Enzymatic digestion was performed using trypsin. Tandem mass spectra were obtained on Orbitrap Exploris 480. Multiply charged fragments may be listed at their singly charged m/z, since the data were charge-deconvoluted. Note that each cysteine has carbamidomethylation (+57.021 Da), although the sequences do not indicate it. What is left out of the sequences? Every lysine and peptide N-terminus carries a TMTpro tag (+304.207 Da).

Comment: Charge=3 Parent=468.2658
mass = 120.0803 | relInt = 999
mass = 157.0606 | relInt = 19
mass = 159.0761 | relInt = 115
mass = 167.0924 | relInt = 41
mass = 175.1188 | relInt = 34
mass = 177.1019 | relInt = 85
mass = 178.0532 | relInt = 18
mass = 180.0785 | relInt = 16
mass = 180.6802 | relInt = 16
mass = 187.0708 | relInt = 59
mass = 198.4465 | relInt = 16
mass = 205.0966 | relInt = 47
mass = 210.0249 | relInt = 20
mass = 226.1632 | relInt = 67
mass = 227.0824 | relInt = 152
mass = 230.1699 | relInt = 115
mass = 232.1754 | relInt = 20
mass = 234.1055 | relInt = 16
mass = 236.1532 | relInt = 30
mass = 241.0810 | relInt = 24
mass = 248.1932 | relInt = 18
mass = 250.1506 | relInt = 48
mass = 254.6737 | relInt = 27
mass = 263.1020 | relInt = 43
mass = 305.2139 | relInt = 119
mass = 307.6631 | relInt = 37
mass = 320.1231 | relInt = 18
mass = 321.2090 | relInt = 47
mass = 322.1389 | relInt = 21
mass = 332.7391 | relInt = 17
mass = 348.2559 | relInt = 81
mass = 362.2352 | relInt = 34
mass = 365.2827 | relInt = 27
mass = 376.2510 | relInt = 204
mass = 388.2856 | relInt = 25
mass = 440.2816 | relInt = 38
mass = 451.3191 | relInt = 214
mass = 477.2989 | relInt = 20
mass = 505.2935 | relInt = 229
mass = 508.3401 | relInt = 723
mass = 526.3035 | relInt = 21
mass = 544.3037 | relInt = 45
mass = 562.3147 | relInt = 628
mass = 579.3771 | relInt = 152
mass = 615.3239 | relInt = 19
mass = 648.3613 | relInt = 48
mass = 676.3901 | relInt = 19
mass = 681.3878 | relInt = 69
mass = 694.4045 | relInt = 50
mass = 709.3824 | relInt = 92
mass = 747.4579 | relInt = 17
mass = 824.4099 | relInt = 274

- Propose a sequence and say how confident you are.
  AEGFDAGK
Estimated probability: 99%
Not ruled out: n/a

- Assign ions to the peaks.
  120.0803 [imm. F]; 159.0761 [internal-EG-CO]; 177.1019 [internal-GF-CO]; 187.0708 [internal-EG]; 205.0966 [internal-GF]; 226.1632 [y1++]; 254.6737 [y2++]; 263.1020 [internal-FD]; 305.2139 [tag ion]; 320.1231 [internal-GFD]; 348.2559 [a1+]; 376.2510 [b1+]; 451.3191 [y1+]; 477.2989 [a2+]; 505.2935 [b2+]; 508.3401 [y2+]; 544.3037 [b3-H2O+]; 562.3147 [b3+]; 579.3771 [y3+]; 676.3901 [y4-H2O+]; 681.3878 [a4+]; 694.4045 [y4+]; 709.3824 [b4+]; 824.4099 [b5+]

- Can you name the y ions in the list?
  y1, y2, y3 and y4.

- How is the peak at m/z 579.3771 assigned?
  Peak at m/z 579.3771, assigned y3+: the last 3 residues (AGK), charge 1+.

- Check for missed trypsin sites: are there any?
  No missed cleavages.